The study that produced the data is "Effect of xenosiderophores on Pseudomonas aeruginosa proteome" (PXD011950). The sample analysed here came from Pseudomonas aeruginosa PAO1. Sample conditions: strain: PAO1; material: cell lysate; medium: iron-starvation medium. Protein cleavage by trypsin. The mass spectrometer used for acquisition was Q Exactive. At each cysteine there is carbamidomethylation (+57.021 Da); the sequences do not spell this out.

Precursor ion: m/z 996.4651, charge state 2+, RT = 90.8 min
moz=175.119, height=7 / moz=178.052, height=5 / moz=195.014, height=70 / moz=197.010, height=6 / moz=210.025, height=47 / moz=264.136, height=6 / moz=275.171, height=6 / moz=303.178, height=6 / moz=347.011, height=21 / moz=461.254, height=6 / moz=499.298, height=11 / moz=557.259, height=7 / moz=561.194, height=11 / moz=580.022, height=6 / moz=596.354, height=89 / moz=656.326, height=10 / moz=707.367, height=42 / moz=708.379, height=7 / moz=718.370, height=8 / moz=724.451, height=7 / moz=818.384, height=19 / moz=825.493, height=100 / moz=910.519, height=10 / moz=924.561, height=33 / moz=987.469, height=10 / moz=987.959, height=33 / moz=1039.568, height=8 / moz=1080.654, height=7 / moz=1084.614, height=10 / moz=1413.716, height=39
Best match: QYGDDPGGYEWKPPAGVR - 90%
Modified residues: none
Precursor mass error: -0.8 ppm
Explained intensity: 42%
Bond coverage: 7 of 17
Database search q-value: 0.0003
Organism: Pseudomonas aeruginosa
Neutral mass: 1990.916 Da
Order taken from the database: Q1-D5, P6-Y9, P14-V17
Labelled peaks:
175.119  y1
264.136  a2
499.298  y5
561.194  b5-H2O
596.354  y6
707.367  y13 2+
724.451  y7
910.519  y8
987.469  p-H2O 2+
987.959  p-NH3 2+
1039.568  y9
1413.716  y13